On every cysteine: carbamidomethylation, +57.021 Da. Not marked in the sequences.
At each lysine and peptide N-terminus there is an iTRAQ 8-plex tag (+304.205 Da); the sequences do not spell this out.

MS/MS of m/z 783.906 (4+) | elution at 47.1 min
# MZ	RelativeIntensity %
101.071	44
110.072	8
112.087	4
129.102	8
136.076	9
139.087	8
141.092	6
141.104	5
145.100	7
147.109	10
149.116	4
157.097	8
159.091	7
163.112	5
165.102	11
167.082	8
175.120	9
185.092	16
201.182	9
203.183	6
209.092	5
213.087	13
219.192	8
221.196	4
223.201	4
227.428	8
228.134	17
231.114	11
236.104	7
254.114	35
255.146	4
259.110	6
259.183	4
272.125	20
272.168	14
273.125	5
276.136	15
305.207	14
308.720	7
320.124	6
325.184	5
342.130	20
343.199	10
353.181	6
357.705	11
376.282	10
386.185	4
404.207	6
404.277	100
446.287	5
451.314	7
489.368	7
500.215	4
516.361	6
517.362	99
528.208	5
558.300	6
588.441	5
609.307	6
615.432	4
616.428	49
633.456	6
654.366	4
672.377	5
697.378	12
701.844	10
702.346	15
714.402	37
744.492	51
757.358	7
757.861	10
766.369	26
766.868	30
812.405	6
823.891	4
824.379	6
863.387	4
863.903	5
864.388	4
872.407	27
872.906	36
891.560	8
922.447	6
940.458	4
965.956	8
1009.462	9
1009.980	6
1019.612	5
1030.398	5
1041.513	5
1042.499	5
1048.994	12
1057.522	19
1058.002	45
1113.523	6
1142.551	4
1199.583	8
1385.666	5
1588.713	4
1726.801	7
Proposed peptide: VIVQFQPSSVPDEWGTTQDGQTRPR
Match confidence: 0.99
Other candidates: none in contention
Modified residues: only the fixed ones; Neutral mass: 3131.595 Da
Peak labels: 101.071 is Q immonium, 112.087 is R-17 immonium, 157.097 is int. PS-28, 159.091 is W immonium, 167.082 is int. PS-18, 175.120 is y1, 185.092 is int. PS, 213.087 is int. PD, 228.134 is int. VQ, 254.114 is int. PSS-18, 255.146 is y2-17, 272.125 is int. PSS, 272.168 is y2, 276.136 is int. QF, 342.130 is int. PDE, 357.705 is y6^2, 376.282 is a1, 404.277 is b1, 489.368 is a2, 517.362 is b2, 528.208 is int. PDEW, 588.441 is a3, 616.428 is b3, 697.378 is y6-17, 701.844 is y12^2, 702.346 is y12^2 isotope, 714.402 is y6, 744.492 is b4, 757.358 is y13-18^2, 757.861 is y13-17^2, 766.369 is y13^2, 766.868 is y13^2 isotope, 812.405 is y7-17, 823.891 is y14^2, 863.387 is y15-18^2, 863.903 is y15-17^2, 872.407 is y15^2, 872.906 is y15^2 isotope, 891.560 is b5, 940.458 is y8-17, 1019.612 is b6, 1041.513 is y9-17, 1048.994 is y19-17^2, 1142.551 is y10-17, 1199.583 is y11-17, 1385.666 is y12-17, 1726.801 is y15-17

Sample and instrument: The sample analysed here came from Capra hircus. The sample: strain: Anhui white goat; material: ovary; itraq mix: prepubertal and pubertal ovaries. Peptides were generated by digestion with trypsin. Instrument of acquisition: Q Exactive HF.